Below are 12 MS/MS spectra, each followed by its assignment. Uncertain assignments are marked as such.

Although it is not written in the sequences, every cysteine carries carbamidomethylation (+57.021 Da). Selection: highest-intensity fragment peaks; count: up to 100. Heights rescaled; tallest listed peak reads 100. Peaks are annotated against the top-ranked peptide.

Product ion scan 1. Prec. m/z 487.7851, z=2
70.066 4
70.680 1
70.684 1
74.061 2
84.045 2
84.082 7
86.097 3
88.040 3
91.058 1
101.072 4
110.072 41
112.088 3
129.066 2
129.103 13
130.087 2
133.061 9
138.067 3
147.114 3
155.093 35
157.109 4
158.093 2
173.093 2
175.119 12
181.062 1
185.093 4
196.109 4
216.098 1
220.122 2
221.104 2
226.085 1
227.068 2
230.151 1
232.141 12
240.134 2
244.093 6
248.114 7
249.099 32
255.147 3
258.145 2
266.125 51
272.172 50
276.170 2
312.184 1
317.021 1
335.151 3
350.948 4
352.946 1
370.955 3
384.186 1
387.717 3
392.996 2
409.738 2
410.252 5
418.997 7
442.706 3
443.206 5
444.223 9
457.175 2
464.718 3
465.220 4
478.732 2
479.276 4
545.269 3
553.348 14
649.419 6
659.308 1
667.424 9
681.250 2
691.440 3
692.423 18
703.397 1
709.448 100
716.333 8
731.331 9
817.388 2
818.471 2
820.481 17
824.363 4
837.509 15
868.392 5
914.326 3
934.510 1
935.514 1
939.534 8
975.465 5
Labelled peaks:
175.119: y1
272.172: y2
709.448: y6
837.509: y7
266.125: b2
703.397: b6
157.109: y1-H2O
158.093: y1-NH3
255.147: y2-NH3
692.423: y6-NH3
820.481: y7-NH3
248.114: b2-H2O
249.099: b2-NH3
479.276: precursor-NH3^2
70.066: Imm-P
84.045: Imm-Q-NH3
86.097: Imm-L/I
101.072: Imm-Q
110.072: Imm-H
112.088: Imm-R-NH3
Possible peptides:
- HQPIARPR (probable, 95%)

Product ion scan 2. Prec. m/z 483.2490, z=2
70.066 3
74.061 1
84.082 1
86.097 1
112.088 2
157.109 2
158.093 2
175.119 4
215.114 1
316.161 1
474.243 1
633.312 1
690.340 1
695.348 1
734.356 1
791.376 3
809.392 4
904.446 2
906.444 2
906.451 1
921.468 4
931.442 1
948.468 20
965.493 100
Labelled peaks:
175.119: y1
695.348: y6
809.392: y7
633.312: b5
734.356: b6
791.376: b7
157.109: y1-H2O
158.093: y1-NH3
215.114: y2-NH3
316.161: y3-NH3
474.243: precursor-H2O^2
965.493: precursor
74.061: Imm-T
112.088: Imm-R-NH3
Possible peptides:
- RNNFTTGR (probable, 90%)

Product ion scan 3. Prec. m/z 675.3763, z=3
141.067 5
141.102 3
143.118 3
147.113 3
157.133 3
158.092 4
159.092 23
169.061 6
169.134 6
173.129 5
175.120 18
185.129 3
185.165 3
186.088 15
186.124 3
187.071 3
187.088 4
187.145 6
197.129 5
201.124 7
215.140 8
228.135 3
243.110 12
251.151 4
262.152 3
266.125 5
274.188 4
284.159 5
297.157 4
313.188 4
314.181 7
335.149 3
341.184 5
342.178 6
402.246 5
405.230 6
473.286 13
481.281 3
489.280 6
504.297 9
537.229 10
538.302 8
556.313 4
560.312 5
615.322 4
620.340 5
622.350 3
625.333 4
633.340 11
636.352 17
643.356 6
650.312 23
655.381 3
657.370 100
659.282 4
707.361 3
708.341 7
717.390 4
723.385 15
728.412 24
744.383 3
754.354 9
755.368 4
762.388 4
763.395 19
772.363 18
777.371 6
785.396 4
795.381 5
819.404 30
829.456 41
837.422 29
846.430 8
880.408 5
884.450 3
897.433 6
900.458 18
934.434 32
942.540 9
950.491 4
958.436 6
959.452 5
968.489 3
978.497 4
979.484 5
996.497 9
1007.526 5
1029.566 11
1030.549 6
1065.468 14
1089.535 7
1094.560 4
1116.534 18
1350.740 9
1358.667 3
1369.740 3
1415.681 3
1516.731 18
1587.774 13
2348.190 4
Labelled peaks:
175.120: y1
402.246: y3
489.280: y4
560.312: y5
657.370: y6
728.412: y7
829.456: y8
942.540: y9
1029.566: y10
1369.740: y14
243.110: b3
342.178: b4
556.313: b6
655.381: b7
158.092: y1-NH3
633.340: y13-NH3^2
538.302: b6-H2O
1350.740: b15-NH3
314.181: a4
341.184: VSGP internal
Possible peptides:
- GANVTLVSGPVSLTAPASVQR (confident, 98%)

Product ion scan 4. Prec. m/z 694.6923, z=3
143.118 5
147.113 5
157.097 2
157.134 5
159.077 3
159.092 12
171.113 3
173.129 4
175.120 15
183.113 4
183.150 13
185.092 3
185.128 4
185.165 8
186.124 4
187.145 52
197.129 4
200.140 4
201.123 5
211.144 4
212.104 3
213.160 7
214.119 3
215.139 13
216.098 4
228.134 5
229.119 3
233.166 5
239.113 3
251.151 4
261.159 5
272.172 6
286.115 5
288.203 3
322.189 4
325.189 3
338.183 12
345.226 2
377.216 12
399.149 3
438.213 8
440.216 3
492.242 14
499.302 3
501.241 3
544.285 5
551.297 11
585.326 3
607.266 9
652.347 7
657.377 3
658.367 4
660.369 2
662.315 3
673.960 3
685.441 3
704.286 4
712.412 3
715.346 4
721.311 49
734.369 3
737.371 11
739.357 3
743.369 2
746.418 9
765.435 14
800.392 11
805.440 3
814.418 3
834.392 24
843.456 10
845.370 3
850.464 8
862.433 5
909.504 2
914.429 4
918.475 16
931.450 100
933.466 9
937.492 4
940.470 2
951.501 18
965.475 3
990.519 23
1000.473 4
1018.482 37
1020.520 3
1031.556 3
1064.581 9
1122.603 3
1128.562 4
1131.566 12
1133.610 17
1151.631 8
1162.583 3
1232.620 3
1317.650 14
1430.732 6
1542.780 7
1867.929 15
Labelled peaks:
175.120: y1
377.216: y3
492.242: y4
607.266: y5
721.311: y6
834.392: y7
931.450: y8
1018.482: y9
1131.566: y10
1317.650: y11
1430.732: y12
1867.929: y16
215.139: b2
652.347: b6
765.435: b7
951.501: b8
1064.581: b9
1151.631: b10
704.286: y6-NH3
914.429: y8-NH3
1000.473: y9-H2O
197.129: b2-H2O
1133.610: b10-H2O
187.145: a2
157.097: SP-CO internal
173.129: LS-CO internal
183.113: LS-H2O internal
183.150: PL-CO internal
185.092: SP internal
200.140: LN-CO internal
201.123: LS internal
211.144: PL internal
228.134: LN internal
251.151: HL internal
322.189: AHL internal
325.189: PLN internal
438.213: TQAH internal
440.216: PLND internal
159.092: Imm-W
Possible peptides:
- TLTQAHLWLSPLNDDTTR (confident, 99%)

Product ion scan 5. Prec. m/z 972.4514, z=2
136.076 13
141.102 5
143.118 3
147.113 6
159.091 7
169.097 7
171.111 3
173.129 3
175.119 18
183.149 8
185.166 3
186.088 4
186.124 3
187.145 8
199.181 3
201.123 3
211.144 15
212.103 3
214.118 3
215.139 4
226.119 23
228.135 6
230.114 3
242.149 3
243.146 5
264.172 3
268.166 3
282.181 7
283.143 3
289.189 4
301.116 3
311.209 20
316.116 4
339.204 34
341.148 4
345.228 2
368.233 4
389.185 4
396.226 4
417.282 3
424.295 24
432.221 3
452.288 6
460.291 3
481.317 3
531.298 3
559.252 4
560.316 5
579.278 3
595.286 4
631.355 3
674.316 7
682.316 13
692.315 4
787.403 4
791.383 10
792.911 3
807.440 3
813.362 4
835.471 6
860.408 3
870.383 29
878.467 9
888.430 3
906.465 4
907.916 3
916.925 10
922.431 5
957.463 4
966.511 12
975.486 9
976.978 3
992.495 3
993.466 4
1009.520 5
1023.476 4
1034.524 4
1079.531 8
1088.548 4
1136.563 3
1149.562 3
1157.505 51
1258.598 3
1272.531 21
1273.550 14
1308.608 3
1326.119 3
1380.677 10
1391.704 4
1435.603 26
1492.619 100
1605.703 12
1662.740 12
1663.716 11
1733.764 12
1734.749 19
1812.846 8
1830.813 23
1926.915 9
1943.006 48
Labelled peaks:
175.119: y1
432.221: y3
595.286: y4
682.316: y5
813.362: y6
870.383: y7
1157.505: y9
1272.531: y10
1435.603: y11
1492.619: y12
1605.703: y13
1662.740: y14
1733.764: y15
1830.813: y16
211.144: b2
282.181: b3
339.204: b4
452.288: b5
787.403: b8
264.172: b3-H2O
183.149: a2
311.209: a4
424.295: a5
141.102: PA-CO internal
169.097: PA internal
226.119: PAG internal
228.135: GIG internal
242.149: AGI internal
396.226: PAGIG internal
136.076: Imm-Y
159.091: Imm-W
Possible peptides:
- LPAGIGYDWTGMSYQER (confident, 99%)

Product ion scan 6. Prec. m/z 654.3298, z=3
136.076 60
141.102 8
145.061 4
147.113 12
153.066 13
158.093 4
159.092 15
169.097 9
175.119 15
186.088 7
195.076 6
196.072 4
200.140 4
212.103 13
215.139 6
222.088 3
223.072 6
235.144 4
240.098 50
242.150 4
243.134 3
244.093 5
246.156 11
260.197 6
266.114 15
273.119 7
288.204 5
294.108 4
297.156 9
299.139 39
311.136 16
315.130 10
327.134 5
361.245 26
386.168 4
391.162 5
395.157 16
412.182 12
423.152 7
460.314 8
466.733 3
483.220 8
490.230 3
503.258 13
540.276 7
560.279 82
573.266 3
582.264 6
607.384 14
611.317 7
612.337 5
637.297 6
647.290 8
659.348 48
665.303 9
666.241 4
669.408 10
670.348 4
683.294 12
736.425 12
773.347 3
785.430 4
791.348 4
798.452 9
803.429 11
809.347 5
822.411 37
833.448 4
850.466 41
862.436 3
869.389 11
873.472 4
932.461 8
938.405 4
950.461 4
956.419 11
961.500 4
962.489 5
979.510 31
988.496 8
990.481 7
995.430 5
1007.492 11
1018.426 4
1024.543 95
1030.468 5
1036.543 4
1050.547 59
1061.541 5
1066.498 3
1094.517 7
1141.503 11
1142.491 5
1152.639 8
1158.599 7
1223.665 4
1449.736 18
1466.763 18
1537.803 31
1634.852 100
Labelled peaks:
175.119: y1
288.204: y2
669.408: y6
798.452: y7
1024.543: y9
1152.639: y10
1223.665: y11
612.337: y11^2
1466.763: y13
1537.803: y14
1634.852: y15
327.134: b2
809.347: b7
158.093: y1-NH3
1449.736: y13-NH3
573.266: b10-H2O^2
299.139: a2
297.156: PAQ internal
315.130: AQD internal
386.168: AQDA internal
412.182: PAQD internal
483.220: PAQDA internal
611.317: PAQDAK internal
136.076: Imm-Y
Possible peptides:
- YYPAQDAKPEEGPINLR (confident, 99%)

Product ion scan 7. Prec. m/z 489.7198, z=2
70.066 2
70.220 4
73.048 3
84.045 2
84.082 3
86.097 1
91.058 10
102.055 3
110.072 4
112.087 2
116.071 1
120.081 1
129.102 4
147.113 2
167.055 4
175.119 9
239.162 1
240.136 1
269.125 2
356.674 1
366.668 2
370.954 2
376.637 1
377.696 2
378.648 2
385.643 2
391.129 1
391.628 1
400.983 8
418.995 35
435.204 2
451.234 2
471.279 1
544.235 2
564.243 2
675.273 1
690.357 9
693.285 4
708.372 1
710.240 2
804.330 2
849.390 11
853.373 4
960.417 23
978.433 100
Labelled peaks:
175.119: y1
435.204: y3
564.243: y4
693.285: y5
849.390: y6
544.235: b4
675.273: b5
804.330: b6
269.125: b2-NH3
102.055: a1
978.433: precursor
84.045: Imm-E-H2O
112.087: Imm-R-NH3
Possible peptides:
- EREEMER (probable, 90%)

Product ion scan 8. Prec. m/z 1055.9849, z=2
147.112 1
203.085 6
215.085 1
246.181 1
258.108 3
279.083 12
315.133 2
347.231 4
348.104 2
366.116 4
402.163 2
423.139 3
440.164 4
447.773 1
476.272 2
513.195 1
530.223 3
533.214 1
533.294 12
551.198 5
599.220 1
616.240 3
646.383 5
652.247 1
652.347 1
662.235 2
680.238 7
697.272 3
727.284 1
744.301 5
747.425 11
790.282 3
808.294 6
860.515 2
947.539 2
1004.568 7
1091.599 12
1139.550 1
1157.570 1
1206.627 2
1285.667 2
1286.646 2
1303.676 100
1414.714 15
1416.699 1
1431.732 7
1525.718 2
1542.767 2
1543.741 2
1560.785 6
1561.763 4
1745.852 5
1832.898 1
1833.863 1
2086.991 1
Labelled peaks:
147.112: y1
246.181: y2
347.231: y3
476.272: y4
533.294: y5
646.383: y6
747.425: y7
860.515: y8
947.539: y9
1004.568: y10
1091.599: y11
1206.627: y12
1303.676: y13
652.347: y13^2
1431.732: y14
1560.785: y15
1745.852: y17
1832.898: y18
279.083: b2
366.116: b3
423.139: b4
551.198: b5
680.238: b6
808.294: b7
1285.667: y13-H2O
1286.646: y13-NH3
1414.714: y14-NH3
1542.767: y15-H2O
1543.741: y15-NH3
215.085: b2-CH4SO
348.104: b3-H2O
616.240: b6-CH4SO
662.235: b6-H2O
744.301: b7-CH4SO
790.282: b7-H2O
652.247: a6
258.108: QE internal
315.133: GQE internal
402.163: SGQE internal
Possible peptides:
- M[Oxidation]MSGQEQPDSGSITLGETVK (possible, 55%)
- MM[Oxidation]SGQEQPDSGSITLGETVK (possible, 40%)
Too few site-determining ions to place the modification firmly.

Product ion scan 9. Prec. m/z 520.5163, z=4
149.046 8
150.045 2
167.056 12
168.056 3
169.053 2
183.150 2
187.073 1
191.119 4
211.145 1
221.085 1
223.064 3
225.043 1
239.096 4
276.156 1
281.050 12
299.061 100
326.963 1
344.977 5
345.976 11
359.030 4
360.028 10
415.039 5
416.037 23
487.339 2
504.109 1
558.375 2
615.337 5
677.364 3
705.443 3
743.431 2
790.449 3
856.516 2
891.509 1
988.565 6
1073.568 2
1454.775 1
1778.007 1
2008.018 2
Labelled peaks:
276.156: y2
615.337: y5
743.431: y6
856.516: y7
2008.018: y16
191.119: a2
Possible peptides:
- AFEEHAFDYLLKPIEEK (probable, 90%)

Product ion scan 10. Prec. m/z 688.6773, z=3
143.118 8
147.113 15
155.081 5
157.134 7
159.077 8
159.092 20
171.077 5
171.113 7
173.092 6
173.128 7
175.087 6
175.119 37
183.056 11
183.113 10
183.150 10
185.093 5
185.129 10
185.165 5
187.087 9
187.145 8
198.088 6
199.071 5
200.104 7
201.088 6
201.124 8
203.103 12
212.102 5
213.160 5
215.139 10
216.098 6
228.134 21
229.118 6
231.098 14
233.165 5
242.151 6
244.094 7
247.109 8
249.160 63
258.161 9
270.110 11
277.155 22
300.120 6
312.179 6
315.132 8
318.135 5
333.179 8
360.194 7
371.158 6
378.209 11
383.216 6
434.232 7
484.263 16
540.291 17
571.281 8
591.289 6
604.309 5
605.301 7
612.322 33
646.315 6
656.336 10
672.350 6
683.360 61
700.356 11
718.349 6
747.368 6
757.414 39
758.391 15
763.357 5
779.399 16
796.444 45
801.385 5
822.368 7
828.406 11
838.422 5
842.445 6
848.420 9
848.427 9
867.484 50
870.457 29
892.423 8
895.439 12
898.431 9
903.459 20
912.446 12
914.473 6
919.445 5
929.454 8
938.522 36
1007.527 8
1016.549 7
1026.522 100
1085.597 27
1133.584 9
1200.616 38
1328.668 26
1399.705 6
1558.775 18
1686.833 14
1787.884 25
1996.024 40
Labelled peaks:
175.119: y1
312.179: y2
383.216: y3
484.263: y4
612.322: y5
683.360: y6
796.444: y7
867.484: y8
938.522: y9
1085.597: y10
1200.616: y11
1328.668: y12
1399.705: y13
700.356: y13^2
779.399: y15^2
1686.833: y16
1787.884: y17
277.155: b2
378.209: b3
333.179: y6-H2O^2
656.336: y12-NH3^2
360.194: b3-H2O
718.349: b7-H2O
249.160: a2
155.081: TA-H2O internal
157.134: AL-CO internal
159.077: SA internal
173.092: TA internal
185.129: AL internal
200.104: AQ internal
203.103: TE-CO internal
216.098: QD-CO internal
231.098: TE internal
244.094: QD internal
315.132: AQD internal
Possible peptides:
- LYTESAAQDFAALAQTAHR (confident, 99%)

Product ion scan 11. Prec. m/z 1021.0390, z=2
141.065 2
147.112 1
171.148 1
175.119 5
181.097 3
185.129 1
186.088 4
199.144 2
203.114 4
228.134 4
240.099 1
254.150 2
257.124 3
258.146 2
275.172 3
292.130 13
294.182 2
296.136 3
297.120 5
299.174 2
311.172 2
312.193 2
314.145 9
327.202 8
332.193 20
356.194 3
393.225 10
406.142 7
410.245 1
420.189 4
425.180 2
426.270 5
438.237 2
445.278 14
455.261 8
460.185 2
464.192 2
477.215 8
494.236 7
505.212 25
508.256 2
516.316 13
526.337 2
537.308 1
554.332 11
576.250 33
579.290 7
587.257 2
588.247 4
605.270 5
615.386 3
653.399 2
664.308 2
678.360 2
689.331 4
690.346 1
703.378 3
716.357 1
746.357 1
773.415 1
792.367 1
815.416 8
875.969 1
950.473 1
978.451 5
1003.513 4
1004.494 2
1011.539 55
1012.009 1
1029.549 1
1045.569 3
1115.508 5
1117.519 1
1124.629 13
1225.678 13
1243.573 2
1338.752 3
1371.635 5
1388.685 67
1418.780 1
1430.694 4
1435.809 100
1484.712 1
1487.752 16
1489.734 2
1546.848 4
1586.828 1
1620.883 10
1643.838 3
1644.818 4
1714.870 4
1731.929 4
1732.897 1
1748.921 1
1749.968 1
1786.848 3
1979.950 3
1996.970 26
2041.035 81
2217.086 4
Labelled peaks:
175.119: y1
703.378: y6
1045.569: y10
1388.685: y13
1487.752: y14
1586.828: y15
1643.838: y16
1714.870: y17
199.144: b2
327.202: b3
455.261: b5
554.332: b6
653.399: b7
438.237: b5-NH3
537.308: b6-NH3
171.148: a2
526.337: a6
Possible peptides:
- VVQAGVVPMDTAAVASEIQR (probable, 90%)
Further peaks fit a co-eluting peptide: YQQGQPLTLPVHVADAFR (2+, m/z 1020.54): b2 292.130, y3 393.225, b3 420.189, y4 508.256, y5 579.290, b5 605.270, y6 678.360, y7 815.416, y9 1011.539, y10 1124.629, y11 1225.678, y12 1338.752, y13 1435.809, y15 1620.883

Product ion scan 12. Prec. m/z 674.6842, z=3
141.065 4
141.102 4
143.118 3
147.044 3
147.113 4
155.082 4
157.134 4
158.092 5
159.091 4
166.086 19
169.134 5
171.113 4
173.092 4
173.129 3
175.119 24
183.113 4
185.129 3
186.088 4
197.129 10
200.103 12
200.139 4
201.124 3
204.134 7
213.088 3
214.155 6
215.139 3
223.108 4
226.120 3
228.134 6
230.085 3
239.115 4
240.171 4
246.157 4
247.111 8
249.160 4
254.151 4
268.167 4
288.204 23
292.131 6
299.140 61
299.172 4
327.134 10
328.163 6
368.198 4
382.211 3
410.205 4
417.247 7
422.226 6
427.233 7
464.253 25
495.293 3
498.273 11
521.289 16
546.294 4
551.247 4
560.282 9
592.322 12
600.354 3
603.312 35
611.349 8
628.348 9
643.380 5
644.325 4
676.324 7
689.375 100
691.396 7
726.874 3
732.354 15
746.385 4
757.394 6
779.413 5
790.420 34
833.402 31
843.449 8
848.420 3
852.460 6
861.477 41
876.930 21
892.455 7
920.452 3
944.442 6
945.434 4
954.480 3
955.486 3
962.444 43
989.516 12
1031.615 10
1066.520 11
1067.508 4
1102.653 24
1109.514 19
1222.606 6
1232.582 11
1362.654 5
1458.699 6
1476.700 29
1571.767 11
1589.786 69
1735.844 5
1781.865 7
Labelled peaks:
175.119: y1
246.157: y2
521.289: y5
592.322: y6
689.375: y7
790.420: y8
989.516: y10
200.103: b3
328.163: b4
427.233: b5
498.273: b6
611.349: b7
158.092: y1-NH3
843.449: y9-H2O
422.226: y9-H2O^2
1222.606: y12-NH3
410.205: b5-NH3
852.460: b10-H2O
226.120: PAG internal
299.172: AQV internal
Possible peptides:
- AGAQVAITASYQATPAGFAAR (confident, 99%)

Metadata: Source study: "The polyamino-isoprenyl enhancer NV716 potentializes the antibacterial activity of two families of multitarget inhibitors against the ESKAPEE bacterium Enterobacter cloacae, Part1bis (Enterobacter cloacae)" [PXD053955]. The biological material was derived from Enterobacter cloacae. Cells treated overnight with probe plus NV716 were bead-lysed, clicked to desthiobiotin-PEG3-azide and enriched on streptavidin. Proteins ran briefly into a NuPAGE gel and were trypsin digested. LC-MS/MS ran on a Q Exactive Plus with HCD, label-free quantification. Protease used: trypsin. The instrument used was Q Exactive Plus. The peak lists were processed by MaxQuant, which moves fragments of known charge to their 1+ m/z.